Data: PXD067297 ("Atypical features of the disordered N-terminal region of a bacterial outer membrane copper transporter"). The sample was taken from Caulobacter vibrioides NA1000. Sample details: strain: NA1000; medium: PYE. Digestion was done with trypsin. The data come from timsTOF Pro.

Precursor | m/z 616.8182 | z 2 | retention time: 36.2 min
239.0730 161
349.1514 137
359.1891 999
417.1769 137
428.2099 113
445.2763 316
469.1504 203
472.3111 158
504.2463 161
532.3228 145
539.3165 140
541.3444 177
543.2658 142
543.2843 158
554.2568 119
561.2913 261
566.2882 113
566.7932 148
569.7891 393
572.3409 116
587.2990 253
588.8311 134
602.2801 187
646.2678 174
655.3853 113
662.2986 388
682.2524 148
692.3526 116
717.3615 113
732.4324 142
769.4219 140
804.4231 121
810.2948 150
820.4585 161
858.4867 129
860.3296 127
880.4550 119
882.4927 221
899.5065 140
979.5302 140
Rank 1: STVAIVTNIDAE, 55%
Neutral mass: 1231.622 Da
Ions assigned:
239.0730 161 unknown
349.1514 137 unknown
359.1891 999 b4
417.1769 137 unknown
428.2099 113 unknown
445.2763 316 unknown
469.1504 203 unknown
472.3111 158 unknown
504.2463 161 unknown
532.3228 145 unknown
539.3165 140 unknown
541.3444 177 unknown
543.2658 142 unknown
543.2843 158 unknown
554.2568 119 unknown
561.2913 261 unknown
566.2882 113 unknown
566.7932 148 unknown
569.7891 393 unknown
572.3409 116 unknown
587.2990 253 unknown
588.8311 134 unknown
602.2801 187 unknown
646.2678 174 unknown
655.3853 113 unknown
662.2986 388 y6
682.2524 148 unknown
692.3526 116 unknown
717.3615 113 unknown
732.4324 142 unknown
769.4219 140 b8-NH3
804.4231 121 unknown
810.2948 150 unknown
820.4585 161 unknown
858.4867 129 unknown
860.3296 127 unknown
880.4550 119 unknown
882.4927 221 b9-NH3
899.5065 140 b9
979.5302 140 unknown